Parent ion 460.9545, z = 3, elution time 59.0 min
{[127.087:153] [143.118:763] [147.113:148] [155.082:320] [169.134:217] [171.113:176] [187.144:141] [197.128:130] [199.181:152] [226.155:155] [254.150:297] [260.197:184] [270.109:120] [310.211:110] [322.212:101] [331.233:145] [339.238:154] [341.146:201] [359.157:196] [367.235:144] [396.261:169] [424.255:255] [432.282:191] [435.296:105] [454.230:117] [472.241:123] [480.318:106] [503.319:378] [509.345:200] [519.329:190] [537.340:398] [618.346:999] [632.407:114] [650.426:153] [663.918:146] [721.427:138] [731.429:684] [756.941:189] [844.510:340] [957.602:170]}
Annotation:
  127.087 internal GP-CO
  143.118 a2
  147.113 y1
  155.082 internal GP
  169.134 internal PV-CO
  171.113 b2
  197.128 internal PV
  254.150 internal GPV
  260.197 y2
  310.211 internal PVL
  331.233 y3
  359.157 internal DATA
  367.235 internal LGPV
  396.261 a5
  424.255 b5
  432.282 y4
  503.319 y5
  509.345 a6
  519.329 b6-H2O
  537.340 b6
  618.346 y6
  632.407 b7-H2O
  650.426 b7
  731.429 y7
  844.510 y8
  957.602 y9
Candidate sequences:
1) GLGPVLLLDATALK (99%)
Modifications: none; Formula: C64H113N15O18; Protein match: Interferon-related developmental regulator 2 (IFRD2, Q12894); Protein's organism: Homo sapiens; Precursor neutral mass: 1379.842 Da; Order not fixed by the main ion series: G1-L2, G3-V5

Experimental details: The sample was sourced from Homo sapiens. Tandem mass spectra were obtained by HCD.